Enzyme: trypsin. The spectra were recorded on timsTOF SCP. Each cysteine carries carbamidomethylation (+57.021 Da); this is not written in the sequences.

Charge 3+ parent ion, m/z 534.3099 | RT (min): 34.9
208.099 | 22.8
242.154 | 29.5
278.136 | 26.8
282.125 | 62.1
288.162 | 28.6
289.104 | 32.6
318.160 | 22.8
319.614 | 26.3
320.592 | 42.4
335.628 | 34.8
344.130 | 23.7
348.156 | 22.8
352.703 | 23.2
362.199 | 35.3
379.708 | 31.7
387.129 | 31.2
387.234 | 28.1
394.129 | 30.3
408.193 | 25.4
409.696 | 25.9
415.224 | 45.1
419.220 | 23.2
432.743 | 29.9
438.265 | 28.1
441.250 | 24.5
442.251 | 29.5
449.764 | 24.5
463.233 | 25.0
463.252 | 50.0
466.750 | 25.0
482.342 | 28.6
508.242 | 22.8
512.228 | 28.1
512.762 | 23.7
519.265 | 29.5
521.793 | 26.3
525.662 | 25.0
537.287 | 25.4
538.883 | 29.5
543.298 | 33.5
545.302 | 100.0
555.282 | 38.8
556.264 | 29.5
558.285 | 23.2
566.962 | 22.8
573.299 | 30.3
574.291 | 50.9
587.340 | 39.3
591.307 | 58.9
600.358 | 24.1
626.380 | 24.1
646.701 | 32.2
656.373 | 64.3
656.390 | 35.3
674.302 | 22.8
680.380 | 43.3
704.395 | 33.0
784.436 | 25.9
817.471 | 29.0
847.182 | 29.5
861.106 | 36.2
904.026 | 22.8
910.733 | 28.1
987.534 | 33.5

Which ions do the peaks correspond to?
656.373 (b6), 591.307 (y6), 574.291 (y6-NH3), 463.252 (y5), 680.380 (y13^2), 362.199 (y4), 704.395 (y7), 573.299 (y6-H2O), 242.154 (b2), 817.471 (y8), 438.265 (b4), 784.436 (b7), 352.703 (y7^2)

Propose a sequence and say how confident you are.
  LQPVFAQLIQTASGK [99%]

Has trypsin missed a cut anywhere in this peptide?
None.

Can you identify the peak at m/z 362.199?
The peak at m/z 362.199 belongs to y4, i.e. the last 4 residues (ASGK), charge 1+.

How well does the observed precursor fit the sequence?
Calculated m/z 534.3068 implies an error of +5.9 ppm.